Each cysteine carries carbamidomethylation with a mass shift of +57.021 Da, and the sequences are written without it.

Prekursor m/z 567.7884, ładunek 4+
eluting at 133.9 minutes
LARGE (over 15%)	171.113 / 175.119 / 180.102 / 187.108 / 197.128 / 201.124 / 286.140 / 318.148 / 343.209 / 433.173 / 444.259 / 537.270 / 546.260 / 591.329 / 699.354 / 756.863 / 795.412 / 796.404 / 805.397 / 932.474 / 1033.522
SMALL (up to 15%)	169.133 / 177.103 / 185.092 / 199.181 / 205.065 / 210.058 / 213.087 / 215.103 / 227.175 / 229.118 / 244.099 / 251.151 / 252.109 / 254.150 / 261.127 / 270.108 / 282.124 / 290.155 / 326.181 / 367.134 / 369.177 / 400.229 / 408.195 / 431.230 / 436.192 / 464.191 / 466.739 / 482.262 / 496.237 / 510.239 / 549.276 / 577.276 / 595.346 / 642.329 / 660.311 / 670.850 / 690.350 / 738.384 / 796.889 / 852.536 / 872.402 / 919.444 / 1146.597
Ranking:
1. IM[Oxidation]GLDLPDGGHLTHGFFTPAR, 99%
Mods: oxidation on M2; Molecular formula: C102H154N28O29S; Calculated mass: 2267.1157 Da; Explained intensity: 75%; Bond coverage: 18 of 20; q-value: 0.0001; From protein: Serine hydroxymethyltransferase (mel-32, P50432); Taxon: Caenorhabditis elegans; Neutral mass: 2267.124 Da; Stretches of unproven order: I1-M2, P19-A20
Peak assignments:
mz,ion
805.397,y15 2+
286.140,int GLD
795.412,y7
1033.522,y9
343.209,y3
591.329,y5
932.474,y8
175.119,y1
201.124,int LD-CO
318.148,b3
796.404,y15-H2O 2+
756.863,y14 2+
171.113,int GL
444.259,y4
699.354,y13 2+
546.260,b5
537.270,y15 3+
433.173,int M[Oxidation]GLD
197.128,b2-CH4SO
1146.597,y10
482.262,b5-CH4SO
261.127,b2
326.181,y3-NH3
205.065,int M[Oxidation]G
738.384,y6
577.276,int PDGGHL
270.108,int PDG
464.191,int PDGGH
213.087,int PD
595.346,b6-CH4SO
466.739,y8 2+
252.109,int GGH
796.889,y15-NH3 2+
642.329,y11 2+
367.134,int DGGH
670.850,y12 2+
185.092,int PD-CO
290.155,a3
251.151,int HL
254.150,b3-CH4SO
690.350,y13-H2O 2+
919.444,y17 2+
229.118,int LD
431.230,b4

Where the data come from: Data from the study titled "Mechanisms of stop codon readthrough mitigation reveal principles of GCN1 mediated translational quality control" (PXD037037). Organisms in this study: Caenorhabditis elegans and Homo sapiens. The enzyme used for digestion was trypsin. Peptides were fragmented with HCD and the spectra were recorded on Q Exactive HF.